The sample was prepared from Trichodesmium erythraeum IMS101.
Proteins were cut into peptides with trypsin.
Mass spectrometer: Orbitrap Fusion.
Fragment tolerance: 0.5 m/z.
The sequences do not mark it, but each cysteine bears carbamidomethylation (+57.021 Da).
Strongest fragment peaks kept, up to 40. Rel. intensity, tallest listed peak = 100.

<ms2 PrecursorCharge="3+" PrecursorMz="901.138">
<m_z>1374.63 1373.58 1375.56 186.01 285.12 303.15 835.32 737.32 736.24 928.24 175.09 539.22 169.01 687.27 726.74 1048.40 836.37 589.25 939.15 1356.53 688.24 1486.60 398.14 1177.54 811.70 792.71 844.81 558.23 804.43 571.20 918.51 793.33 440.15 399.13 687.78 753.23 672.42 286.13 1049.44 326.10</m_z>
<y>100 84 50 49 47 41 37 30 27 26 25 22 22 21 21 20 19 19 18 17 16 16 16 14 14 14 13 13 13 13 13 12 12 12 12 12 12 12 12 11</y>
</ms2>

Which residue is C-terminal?
Arginine, written R.

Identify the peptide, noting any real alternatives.
GQVILENM(+15.99)NTVIPVENVVFNGDKR (0.99)

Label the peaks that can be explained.
| m/z | ion |
|---|---|
| 175.09 | y1 |
| 303.15 | y2 |
| 589.25 | y5 |
| 736.24 | y6 |
| 835.32 | y7 |
| 1048.40 | y9 |
| 1177.54 | y10 |
| 1373.58 | y12 |
| 687.27 | y12^2+ |
| 1486.60 | y13 |
| 793.33 | y14^2+ |
| 186.01 | b2 |
| 285.12 | b3 |
| 398.14 | b4 |
| 571.20 | y5-18 |
| 169.01 | b2-17 |
| 737.32 | b7-17 |
| 836.37 | y7 13C |
| 1049.44 | y9 13C |

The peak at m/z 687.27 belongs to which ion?
m/z 687.27 is due to y12^2+, that is, the last 12 residues (PVENVVFNGDKR), charge 2+.